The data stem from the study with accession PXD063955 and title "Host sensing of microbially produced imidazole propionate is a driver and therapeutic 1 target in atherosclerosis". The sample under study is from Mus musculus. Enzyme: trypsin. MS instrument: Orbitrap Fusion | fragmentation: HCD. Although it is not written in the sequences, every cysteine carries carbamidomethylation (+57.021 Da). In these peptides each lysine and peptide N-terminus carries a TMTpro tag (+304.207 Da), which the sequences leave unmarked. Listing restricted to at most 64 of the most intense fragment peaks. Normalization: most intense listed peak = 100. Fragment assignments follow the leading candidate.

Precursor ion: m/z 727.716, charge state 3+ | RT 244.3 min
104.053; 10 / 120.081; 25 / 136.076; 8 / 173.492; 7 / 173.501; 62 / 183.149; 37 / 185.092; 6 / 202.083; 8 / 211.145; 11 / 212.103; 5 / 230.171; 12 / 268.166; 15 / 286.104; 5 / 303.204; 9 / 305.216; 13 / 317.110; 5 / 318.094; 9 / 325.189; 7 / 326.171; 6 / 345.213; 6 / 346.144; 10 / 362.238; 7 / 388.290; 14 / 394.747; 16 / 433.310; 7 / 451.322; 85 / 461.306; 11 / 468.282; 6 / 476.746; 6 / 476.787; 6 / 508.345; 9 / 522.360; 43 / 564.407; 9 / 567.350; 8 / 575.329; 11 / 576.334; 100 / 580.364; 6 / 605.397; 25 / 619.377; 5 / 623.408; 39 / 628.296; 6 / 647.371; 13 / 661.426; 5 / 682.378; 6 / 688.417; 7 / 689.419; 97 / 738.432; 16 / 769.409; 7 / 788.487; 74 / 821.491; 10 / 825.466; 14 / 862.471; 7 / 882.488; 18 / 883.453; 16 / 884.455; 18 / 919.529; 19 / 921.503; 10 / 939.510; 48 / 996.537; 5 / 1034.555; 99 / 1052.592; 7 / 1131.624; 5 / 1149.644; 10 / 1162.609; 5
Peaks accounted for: y1+ +K 451.322, y2+ +G 508.345, y3+ +P 605.397, y3++ 303.204, b1+ +Y 468.282, b2+ +V 567.350, b3+ +D 682.378, b4+ +S 769.409, b5+ +N 883.453, b6+ +L 996.537, y1-H2O+ 433.310, immonium F 120.081, immonium Y 136.076, whole tag 305.216, b5+ isotope 884.455
Proposed sequence: YVDSNLCCFIPGK, probability 0.99
Modifications: only the fixed ones | Elemental formula: C85[13C]14H155N19[15N]4O27S2 | Backbone bonds with an ion: 9 of 12 | Protein: F-box only protein 28 (Fbxo28, Q8BIG4) | Species: Mus musculus | Residues the ladder does not order: C7-I10
Probably mixed in: GVDIVMDPLGGSDTAK (3+, m/z 728.40): b2+ 461.306, y2+ 522.360, b3+ 576.334, y3+ 623.408, b4+ 689.419, y4+ 738.432, b5+ 788.487, y5+ 825.466, y6+ 882.488, b6+ 919.529, y7+ 939.510, b7+ 1034.555, y8+ 1052.592, y9+ 1149.644